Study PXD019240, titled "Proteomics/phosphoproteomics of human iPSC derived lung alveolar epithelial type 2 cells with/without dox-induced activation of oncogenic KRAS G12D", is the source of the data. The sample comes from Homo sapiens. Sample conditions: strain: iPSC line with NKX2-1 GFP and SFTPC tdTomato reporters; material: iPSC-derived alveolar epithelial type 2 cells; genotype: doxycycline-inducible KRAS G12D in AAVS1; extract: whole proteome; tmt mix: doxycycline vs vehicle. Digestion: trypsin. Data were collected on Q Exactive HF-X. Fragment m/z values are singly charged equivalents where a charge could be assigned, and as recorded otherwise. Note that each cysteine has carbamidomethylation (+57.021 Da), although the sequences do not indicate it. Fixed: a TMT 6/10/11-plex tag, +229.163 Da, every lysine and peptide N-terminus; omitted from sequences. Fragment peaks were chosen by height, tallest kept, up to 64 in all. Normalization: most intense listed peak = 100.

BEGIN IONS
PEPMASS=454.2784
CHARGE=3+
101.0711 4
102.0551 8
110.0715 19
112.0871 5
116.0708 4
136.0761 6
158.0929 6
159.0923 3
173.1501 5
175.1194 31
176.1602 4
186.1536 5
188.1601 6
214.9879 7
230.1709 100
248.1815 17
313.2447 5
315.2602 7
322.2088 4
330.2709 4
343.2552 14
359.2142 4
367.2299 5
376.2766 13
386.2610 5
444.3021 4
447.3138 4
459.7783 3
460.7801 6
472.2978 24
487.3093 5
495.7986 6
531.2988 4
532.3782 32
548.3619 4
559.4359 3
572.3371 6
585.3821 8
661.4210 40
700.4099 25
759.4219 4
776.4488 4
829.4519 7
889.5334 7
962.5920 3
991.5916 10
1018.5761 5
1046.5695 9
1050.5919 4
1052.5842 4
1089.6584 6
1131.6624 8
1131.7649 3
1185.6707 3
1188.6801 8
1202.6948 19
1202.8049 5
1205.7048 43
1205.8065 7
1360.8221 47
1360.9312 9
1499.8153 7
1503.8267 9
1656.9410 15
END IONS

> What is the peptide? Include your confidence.
LELDEKR
Conf.: near certain

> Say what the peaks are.
102.0551 imm(E)
112.0871 imm(R-17)
158.0929 y1-17
175.1194 y1
230.1709 cleaved tag
315.2602 a1
322.2088 y3-18^2
343.2552 b1
444.3021 a2
472.2978 b2
532.3782 y2
585.3821 b3
661.4210 y3
700.4099 b4
759.4219 y4-17
776.4488 y4
829.4519 b5
889.5334 y5
1018.5761 y6
1360.8221 precursor